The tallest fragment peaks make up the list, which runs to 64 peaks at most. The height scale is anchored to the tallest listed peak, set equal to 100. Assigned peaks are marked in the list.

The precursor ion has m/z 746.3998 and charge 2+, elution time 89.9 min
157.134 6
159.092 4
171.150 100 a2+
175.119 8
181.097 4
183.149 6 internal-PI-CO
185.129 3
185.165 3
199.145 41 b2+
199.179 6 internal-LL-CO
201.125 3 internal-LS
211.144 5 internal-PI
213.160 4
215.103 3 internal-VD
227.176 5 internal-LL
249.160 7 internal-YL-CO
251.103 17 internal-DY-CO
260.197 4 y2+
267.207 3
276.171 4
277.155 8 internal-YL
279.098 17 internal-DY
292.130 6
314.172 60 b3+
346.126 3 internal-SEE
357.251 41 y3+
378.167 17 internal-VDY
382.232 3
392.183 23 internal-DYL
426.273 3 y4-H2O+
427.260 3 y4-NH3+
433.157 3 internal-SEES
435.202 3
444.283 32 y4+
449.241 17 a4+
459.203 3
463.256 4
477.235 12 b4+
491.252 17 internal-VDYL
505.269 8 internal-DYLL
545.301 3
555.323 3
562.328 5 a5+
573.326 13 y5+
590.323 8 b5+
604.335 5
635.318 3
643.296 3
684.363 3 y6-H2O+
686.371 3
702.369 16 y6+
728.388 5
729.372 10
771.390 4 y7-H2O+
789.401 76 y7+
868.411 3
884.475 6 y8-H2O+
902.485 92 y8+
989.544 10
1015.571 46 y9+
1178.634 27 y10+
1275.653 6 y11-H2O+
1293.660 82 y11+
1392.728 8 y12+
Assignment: VVDYLLSEESPIK [99%]
Modified residues: none
Share of listed intensity explained: 89%
Protein match: NAD-dependent epimerase/dehydratase domain-containing protein (101738995, A0A8R1WKB9)
Location: 16-28
Observed mass: 1490.785 Da

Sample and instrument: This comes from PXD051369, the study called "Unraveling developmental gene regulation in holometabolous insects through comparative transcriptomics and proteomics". The sample originates from Bombyx mori. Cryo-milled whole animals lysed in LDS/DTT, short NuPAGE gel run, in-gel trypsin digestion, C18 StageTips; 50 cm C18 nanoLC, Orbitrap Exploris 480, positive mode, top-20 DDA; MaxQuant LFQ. The sample: material: whole animal; time: pupa, day 3 post-pupation; stage: pupa. enzyme=trypsin. Run on Orbitrap Exploris 480, fragmented with HCD.